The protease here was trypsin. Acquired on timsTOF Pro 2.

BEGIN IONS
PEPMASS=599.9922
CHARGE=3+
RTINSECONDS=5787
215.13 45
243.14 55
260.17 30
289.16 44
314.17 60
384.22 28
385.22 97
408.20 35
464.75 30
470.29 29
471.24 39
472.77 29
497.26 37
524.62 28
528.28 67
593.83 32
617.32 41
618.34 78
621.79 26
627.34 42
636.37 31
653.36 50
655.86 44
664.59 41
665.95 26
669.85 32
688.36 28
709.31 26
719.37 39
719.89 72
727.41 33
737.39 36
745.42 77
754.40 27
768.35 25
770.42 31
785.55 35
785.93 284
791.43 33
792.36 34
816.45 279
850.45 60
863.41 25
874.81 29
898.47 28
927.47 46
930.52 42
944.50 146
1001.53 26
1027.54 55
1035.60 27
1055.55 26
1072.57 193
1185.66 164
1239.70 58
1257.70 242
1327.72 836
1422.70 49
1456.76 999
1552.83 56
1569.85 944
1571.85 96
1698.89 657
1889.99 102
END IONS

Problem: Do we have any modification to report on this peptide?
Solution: No, there is none to report.

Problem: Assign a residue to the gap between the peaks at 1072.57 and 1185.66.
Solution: A difference of 113.09 is observed; it matches leucine or isoleucine (L/I), residue mass 113.08.

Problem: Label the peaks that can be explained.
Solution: 617.32 y5, 745.42 y6, 816.45 y7, 944.50 y8, 472.77 y8++, 1072.57 y9, 1185.66 y10, 1327.72 y12, 1456.76 y13, 1569.85 y14, 1698.89 y15, 471.24 b4, 655.86 b12++, 1552.83 b14, 727.41 y6-H2O, 1055.55 y9-NH3, 528.28 y9-NH3++, 719.89 y13-H2O++, 1422.70 b13-NH3, 314.17 internal LEA

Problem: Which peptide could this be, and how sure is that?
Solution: VELEAALQQAKEELAR
Match confidence: almost certain, 99%

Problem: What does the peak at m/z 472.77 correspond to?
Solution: That peak, m/z 472.77, is y8++: the last 8 residues (QAKEELAR), charge 2+.

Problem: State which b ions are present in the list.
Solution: b4, b12 and b14.

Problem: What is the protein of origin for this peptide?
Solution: Keratin, type II cytoskeletal 4 (KRT4, P19013), residues 402 to 417.

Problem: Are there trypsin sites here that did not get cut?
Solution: 1; cleavage was missed after K11.